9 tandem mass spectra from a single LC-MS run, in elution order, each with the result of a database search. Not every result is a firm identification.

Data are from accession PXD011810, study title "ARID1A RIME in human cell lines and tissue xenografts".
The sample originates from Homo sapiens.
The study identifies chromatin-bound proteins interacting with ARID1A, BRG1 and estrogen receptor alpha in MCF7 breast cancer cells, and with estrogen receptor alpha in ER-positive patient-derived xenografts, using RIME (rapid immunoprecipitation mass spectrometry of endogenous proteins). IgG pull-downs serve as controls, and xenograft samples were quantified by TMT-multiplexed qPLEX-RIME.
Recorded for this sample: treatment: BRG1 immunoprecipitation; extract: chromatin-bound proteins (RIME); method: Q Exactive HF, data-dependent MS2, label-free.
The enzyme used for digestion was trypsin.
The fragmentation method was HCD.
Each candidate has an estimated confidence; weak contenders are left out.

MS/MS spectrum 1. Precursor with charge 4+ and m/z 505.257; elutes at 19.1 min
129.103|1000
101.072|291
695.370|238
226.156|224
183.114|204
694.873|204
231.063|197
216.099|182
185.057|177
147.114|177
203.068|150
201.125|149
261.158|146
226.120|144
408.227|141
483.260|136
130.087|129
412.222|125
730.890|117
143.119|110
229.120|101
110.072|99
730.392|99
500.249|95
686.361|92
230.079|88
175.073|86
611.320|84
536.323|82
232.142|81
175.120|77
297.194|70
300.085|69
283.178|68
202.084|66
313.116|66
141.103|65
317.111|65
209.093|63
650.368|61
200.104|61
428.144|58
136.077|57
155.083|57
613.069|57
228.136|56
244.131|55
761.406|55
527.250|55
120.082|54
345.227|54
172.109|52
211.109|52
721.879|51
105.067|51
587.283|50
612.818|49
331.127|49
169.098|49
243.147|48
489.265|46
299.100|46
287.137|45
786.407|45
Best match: LN[+0.9840]DSQAPKADAQQNKFNK
Posterior probability: 0.65
Next best: LNDSQ[+0.9840]APKADAQQNKFNK 0.15; LNDSQAPKADAQQNKFNK as its M+1 isotope 0.15
From protein: Immunoglobulin G-binding protein A (spa, P38507) | Protein positions: 85-102
Matched peaks for the first candidate: 129.103 = y1-H2O+ | 101.072 = Imm-Q | 695.370 = y12++ 13C | 694.873 = y12++ | 147.114 = y1+ | 201.125 = a2+ | 261.158 = y2+ | 408.227 = y3+ | 483.260 = PKADA internal | 130.087 = y1-NH3+ | 412.222 = PKAD internal | 730.890 = y13++ 13C | 229.120 = b2+ | 730.392 = y13++ | 686.361 = y12-NH3++ | 611.320 = PKADAQ internal | 536.323 = y4+ | 297.194 = APK internal | 313.116 = DSQ-H2O internal | 650.368 = y5+ | 244.131 = y2-NH3+ | 761.406 = y6-NH3+ | 120.082 = Imm-F | 211.109 = b2-H2O+ | 721.879 = y13-NH3++ | 331.127 = DSQ internal | 243.147 = y2-H2O+ | 489.265 = y8++ | 287.137 = SQA internal

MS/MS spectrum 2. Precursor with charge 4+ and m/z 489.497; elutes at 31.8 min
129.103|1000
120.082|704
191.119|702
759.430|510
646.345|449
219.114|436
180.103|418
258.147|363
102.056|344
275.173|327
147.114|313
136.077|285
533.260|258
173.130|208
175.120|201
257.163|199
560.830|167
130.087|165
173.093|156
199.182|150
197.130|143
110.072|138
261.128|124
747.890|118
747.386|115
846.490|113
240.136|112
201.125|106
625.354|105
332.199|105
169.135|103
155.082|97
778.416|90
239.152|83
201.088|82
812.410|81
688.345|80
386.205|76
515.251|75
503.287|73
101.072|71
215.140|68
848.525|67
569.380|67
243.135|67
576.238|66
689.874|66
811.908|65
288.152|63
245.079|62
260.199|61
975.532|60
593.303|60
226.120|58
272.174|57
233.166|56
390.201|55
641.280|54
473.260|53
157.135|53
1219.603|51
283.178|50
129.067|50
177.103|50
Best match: LM[+15.9949]AEDEEGYRKLIDQK as its M+1 isotope
Posterior probability: 0.99
Next best: none in contention
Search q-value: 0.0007
Matched peaks: 129.103 = y1-H2O+ | 258.147 = y2-NH3+ | 102.056 = Imm-E | 275.173 = y2+ | 147.114 = y1+ | 136.077 = Imm-Y | 257.163 = y2-H2O+ | 560.830 = y9++ | 130.087 = y1-NH3+ | 197.130 = b2-CH4SO+ | 261.128 = b2+ | 747.890 = y12++ 13C | 747.386 = y12++ | 625.354 = y10++ | 812.410 = y13++ 13C | 503.287 = y4+ | 101.072 = Imm-Q | 576.238 = b5+ | 689.874 = y11++ | 811.908 = y13++ | 390.201 = y3+ | 641.280 = b6-CH4SO+

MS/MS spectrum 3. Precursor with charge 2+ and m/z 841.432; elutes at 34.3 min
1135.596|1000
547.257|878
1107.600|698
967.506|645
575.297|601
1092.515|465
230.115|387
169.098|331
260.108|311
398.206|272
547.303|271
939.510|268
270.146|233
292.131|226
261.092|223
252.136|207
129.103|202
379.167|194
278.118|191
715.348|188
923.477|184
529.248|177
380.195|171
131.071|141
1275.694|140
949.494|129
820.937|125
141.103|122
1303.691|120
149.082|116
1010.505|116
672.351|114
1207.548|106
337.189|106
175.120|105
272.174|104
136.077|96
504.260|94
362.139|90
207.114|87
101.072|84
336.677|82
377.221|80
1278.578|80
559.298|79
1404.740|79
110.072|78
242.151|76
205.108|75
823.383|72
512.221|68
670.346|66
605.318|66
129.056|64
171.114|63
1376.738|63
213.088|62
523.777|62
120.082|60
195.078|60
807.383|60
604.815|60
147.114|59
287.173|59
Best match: RPSYAPPPTPAPATQM
Posterior probability: 0.90
Next best: none in contention
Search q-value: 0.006 | From protein: SWI/SNF-related matrix-associated actin-dependent regulator of chromatin subfamily E member 1 (SMARCE1, Q969G3) | Protein positions: 4-19 | Peptide ends: one end was not made by the enzyme
Matched peaks: 1135.596 = b11+ | 547.257 = y5+ | 1107.600 = a11+ | 967.506 = b9+ | 575.297 = b5+ | 230.115 = TQ internal | 169.098 = AP internal | 260.108 = y2-H2O+ | 398.206 = PATQ internal | 547.303 = a5+ | 939.510 = a9+ | 270.146 = TPA internal | 261.092 = y2-NH3+ | 252.136 = TPA-H2O internal | 379.167 = y3+ | 278.118 = y2+ | 715.348 = y7+ | 529.248 = y5-H2O+ | 1275.694 = a13+ | 949.494 = b9-H2O+ | 141.103 = AP-CO internal | 1303.691 = b13+ | 1010.505 = y10+ | 672.351 = b6+ | 337.189 = PAPA internal | 136.077 = Imm-Y | 504.260 = b4+ | 362.139 = y3-NH3+ | 101.072 = Imm-Q | 559.298 = b11-H2O++ | 1404.740 = b14+ | 1376.738 = a14+ | 523.777 = b10-H2O++

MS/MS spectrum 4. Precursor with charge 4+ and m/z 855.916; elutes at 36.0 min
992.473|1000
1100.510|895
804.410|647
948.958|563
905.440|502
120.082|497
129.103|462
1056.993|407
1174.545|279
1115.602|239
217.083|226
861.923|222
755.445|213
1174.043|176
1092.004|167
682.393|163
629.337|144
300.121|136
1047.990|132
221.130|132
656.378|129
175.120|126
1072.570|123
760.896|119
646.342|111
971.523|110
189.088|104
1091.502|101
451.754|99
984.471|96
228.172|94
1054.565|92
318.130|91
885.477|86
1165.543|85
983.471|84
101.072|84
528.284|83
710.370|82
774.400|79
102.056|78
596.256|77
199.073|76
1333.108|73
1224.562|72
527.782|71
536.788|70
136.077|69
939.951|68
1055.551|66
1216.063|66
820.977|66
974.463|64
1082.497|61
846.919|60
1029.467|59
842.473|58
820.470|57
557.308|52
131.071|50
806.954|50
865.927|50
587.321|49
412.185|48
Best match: VKQQTAVSETFSESSSDSTQFNQPVGGGGFRR as its M+2 isotope
Posterior probability: 0.98
Next best: none in contention
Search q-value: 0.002 | From protein: Transcription factor Gibbin (AHDC1, Q5TGY3) | Protein positions: 1153-1184
Matched peaks: 992.473 = y19++ | 1100.510 = y21++ | 804.410 = y15++ | 948.958 = y18++ | 905.440 = y17++ | 120.082 = Imm-F | 1056.993 = y20++ | 1174.545 = y22++ 13C | 217.083 = SE internal | 861.923 = y16++ | 755.445 = b7+ | 1174.043 = y22++ | 1092.004 = y21-NH3++ | 300.121 = SET-H2O internal | 1047.990 = y20-H2O++ | 656.378 = b6+ | 175.120 = y1+ | 1072.570 = b10+ | 760.896 = y14++ | 646.342 = y12++ | 971.523 = b9+ | 189.088 = ST internal | 1091.502 = y21-H2O++ | 451.754 = y9++ | 228.172 = b2+ | 1054.565 = b10-H2O+ | 318.130 = SET internal | 885.477 = y9-NH3+ | 983.471 = y19-H2O++ | 101.072 = Imm-Q | 528.284 = b10-H2O++ 13C | 710.370 = y13++ | 102.056 = Imm-E | 199.073 = SE-H2O internal | 1224.562 = y23++ | 527.782 = b10-H2O++ | 536.788 = b10++ | 939.951 = y18-H2O++ | 1055.551 = b10-NH3+ | 1216.063 = y23-NH3++ | 842.473 = b8+

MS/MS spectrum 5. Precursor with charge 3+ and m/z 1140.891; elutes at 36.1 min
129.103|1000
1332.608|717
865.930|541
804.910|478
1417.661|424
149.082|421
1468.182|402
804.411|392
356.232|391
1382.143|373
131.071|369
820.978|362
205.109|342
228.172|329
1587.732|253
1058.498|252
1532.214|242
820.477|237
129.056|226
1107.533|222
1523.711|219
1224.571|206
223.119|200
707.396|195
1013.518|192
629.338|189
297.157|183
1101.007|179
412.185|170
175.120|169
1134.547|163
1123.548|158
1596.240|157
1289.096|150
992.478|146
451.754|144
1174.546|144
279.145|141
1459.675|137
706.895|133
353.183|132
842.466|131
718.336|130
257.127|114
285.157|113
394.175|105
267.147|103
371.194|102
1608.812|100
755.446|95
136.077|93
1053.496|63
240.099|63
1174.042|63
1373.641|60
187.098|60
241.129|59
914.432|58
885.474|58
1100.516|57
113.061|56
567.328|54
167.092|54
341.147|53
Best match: VKQQTAVSETFSESSSDSTQFNQPVGGGGFRR as its M+2 isotope
Posterior probability: 0.90
Next best: none in contention
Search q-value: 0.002 | From protein: Transcription factor Gibbin (AHDC1, Q5TGY3) | Protein positions: 1153-1184
Matched peaks: 1332.608 = y25++ | 804.910 = y15++ 13C | 1417.661 = y27++ | 1468.182 = y28++ | 804.411 = y15++ | 356.232 = b3+ | 1382.143 = y26++ | 228.172 = b2+ | 1587.732 = y30-NH3++ | 1532.214 = y29++ | 1523.711 = y29-NH3++ | 1224.571 = y23++ | 175.120 = y1+ | 1134.547 = p-NH3+++ | 1596.240 = y30++ | 1289.096 = y24++ | 992.478 = y19++ | 451.754 = y9++ | 1174.546 = y22++ 13C | 1459.675 = y28-NH3++ | 257.127 = QQ internal | 755.446 = b7+ | 1174.042 = y22++ | 1373.641 = y26-NH3++ | 885.474 = y9-NH3+ | 1100.516 = y21++ | 567.328 = b5-H2O+

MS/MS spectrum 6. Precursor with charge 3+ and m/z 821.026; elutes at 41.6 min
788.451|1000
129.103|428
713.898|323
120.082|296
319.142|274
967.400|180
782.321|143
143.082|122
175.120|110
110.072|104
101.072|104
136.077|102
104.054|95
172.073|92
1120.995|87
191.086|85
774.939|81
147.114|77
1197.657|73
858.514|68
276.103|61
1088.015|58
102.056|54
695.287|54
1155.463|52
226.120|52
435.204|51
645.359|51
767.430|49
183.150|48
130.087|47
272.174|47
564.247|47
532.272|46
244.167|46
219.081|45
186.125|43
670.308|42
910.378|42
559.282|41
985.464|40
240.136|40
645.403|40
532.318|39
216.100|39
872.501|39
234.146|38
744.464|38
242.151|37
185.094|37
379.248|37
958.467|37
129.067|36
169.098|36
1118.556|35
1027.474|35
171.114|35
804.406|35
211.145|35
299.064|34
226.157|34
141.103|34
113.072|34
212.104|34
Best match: SMGMQRPLGMAGSGMGQSMEMER as its M+2 isotope
Posterior probability: 0.99
Next best: none in contention
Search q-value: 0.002 | From protein: B-cell CLL/lymphoma 9-like protein (BCL9L, Q86UU0) | Protein positions: 688-710
Matched peaks: 967.400 = y8+ | 782.321 = y6+ | 175.120 = y1+ | 101.072 = Imm-Q | 104.054 = Imm-M | 1120.995 = y21++ | 191.086 = a2+ | 276.103 = b3+ | 102.056 = Imm-E | 695.287 = y5+ | 1155.463 = y10+ | 435.204 = y3+ | 564.247 = y4+ | 219.081 = b2+ | 910.378 = y7+ | 958.467 = b9+

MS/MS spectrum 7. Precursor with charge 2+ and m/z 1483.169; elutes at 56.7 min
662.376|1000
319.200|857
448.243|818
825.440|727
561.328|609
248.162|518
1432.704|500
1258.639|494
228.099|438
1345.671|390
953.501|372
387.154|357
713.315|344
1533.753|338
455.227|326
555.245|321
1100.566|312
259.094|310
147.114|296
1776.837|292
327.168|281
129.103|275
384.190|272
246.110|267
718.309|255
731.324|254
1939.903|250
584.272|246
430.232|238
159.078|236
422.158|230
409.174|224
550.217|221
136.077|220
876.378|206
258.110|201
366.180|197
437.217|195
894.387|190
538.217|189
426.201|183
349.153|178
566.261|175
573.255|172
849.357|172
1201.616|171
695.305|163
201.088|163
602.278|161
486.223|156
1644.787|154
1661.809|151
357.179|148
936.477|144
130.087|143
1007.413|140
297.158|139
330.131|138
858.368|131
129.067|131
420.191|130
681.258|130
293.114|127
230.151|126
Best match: SASVGAEEYMYDQTSSGTFQYTLEATK as its M+1 isotope
Posterior probability: 0.99
Next best: none in contention
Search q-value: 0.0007 | From protein: Grainyhead-like protein 2 homolog (GRHL2, Q6ISB3) | Protein positions: 230-256
Matched peaks: 662.376 = y6+ | 319.200 = y3+ | 448.243 = y4+ | 825.440 = y7+ | 561.328 = y5+ | 248.162 = y2+ | 1432.704 = y13+ | 1258.639 = y11+ | 228.099 = b3-H2O+ | 1345.671 = y12+ | 953.501 = y8+ | 387.154 = GAEE internal | 713.315 = b8-H2O+ | 1533.753 = y14+ | 455.227 = b6-H2O+ | 1100.566 = y9+ | 259.094 = EE internal | 147.114 = y1+ | 1776.837 = y16+ | 327.168 = b4-H2O+ | 129.103 = y1-H2O+ | 384.190 = b5-H2O+ | 246.110 = b3+ | 731.324 = b8+ | 1939.903 = y17+ | 584.272 = b7-H2O+ | 430.232 = y4-H2O+ | 159.078 = b2+ | 422.158 = EEY internal | 136.077 = Imm-Y | 876.378 = b9-H2O+ | 258.110 = GAE internal | 894.387 = b9+ | 1201.616 = y10+ | 201.088 = AE internal | 602.278 = b7+ | 1644.787 = y15-NH3+ | 1661.809 = y15+ | 357.179 = VGAE internal | 936.477 = y8-NH3+ | 130.087 = y1-NH3+ | 1007.413 = b10-H2O+ | 330.131 = AEE internal | 129.067 = GA internal | 293.114 = EY internal | 230.151 = y2-H2O+

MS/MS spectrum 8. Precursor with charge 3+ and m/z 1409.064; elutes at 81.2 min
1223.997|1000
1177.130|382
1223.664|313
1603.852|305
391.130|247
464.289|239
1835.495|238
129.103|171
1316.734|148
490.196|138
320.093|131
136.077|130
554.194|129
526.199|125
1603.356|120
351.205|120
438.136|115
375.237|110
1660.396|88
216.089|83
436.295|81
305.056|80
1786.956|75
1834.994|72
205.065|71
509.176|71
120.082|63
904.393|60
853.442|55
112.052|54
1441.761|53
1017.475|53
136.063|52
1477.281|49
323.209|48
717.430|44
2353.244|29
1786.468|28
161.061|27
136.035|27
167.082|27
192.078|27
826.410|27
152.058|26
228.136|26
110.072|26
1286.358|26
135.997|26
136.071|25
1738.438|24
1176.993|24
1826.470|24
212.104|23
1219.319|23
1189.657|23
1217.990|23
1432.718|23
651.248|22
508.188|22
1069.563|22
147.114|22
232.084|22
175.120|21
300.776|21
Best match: M[+15.9949]GDAYPPGVLPGVASVLN[+0.9840]DPELSEVIRPTPTGIPEFDLSR as its M+2 isotope
Posterior probability: 0.90
Next best: none in contention
From protein: B-cell CLL/lymphoma 9-like protein (BCL9L, Q86UU0) | Protein positions: 1289-1328
Matched peaks: 1177.130 = y21++ | 1603.852 = y30++ | 391.130 = b4+ | 464.289 = PPGVL internal | 1835.495 = y35++ | 490.196 = b5-CH4SO+ | 320.093 = b3+ | 136.077 = Imm-Y | 554.194 = b5+ | 526.199 = a5+ | 351.205 = PPGV internal | 375.237 = y3+ | 1660.396 = y31++ | 1786.956 = y34++ | 205.065 = b2+ | 120.082 = Imm-F | 904.393 = b9+ | 1441.761 = y26++ | 1017.475 = b10+ | 1477.281 = y27++ | 2353.244 = y21+ | 228.136 = GVA internal | 1738.438 = y33++ | 1826.470 = y35-H2O++ | 651.248 = b6+ | 175.120 = y1+

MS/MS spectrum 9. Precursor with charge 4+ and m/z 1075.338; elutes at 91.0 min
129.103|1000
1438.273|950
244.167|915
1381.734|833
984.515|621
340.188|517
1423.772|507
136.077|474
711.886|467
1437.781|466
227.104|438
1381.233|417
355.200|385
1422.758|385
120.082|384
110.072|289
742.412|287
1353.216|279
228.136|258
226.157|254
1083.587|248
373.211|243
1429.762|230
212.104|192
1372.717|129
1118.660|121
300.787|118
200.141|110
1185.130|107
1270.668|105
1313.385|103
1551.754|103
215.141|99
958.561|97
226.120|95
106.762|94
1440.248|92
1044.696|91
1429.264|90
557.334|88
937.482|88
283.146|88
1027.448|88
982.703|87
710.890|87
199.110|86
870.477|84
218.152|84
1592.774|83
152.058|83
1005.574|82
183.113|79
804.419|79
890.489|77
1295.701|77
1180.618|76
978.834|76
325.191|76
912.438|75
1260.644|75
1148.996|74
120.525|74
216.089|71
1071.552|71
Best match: ALLDQLHTLLSN[+0.9840]TDATGLEEIDRALGIPELVNQGQALEPK as its M+1 isotope
Posterior probability: 0.50
Next best: ALLDQLHTLLSNTDATGLEEIDRALGIPELVNQGQALEPK as its M+2 isotope 0.40
From protein: Nuclear receptor coactivator 3 (NCOA3, Q9Y6Q9) | Protein positions: 1052-1091
Matched peaks for the first candidate: 129.103 = y1-H2O+ | 1438.273 = b27++ | 244.167 = y2+ | 1381.734 = b26++ | 984.515 = y9+ | 340.188 = IPE internal | 1423.772 = y13+ 13C | 711.886 = y13++ | 227.104 = PE internal | 1381.233 = y26++ | 355.200 = y3-H2O+ | 1422.758 = y13+ | 110.072 = Imm-H | 742.412 = y7+ | 1353.216 = b25++ | 226.157 = y2-H2O+ | 1083.587 = y10+ | 373.211 = y3+ | 1429.762 = b27-NH3++ | 1372.717 = b26-H2O++ | 1118.660 = b10+ | 215.141 = TL internal | 1429.264 = b27-H2O++ | 557.334 = y5+ | 199.110 = PE-CO internal | 870.477 = y8+ | 1005.574 = b9+ | 804.419 = b15++ | 1295.701 = y36+++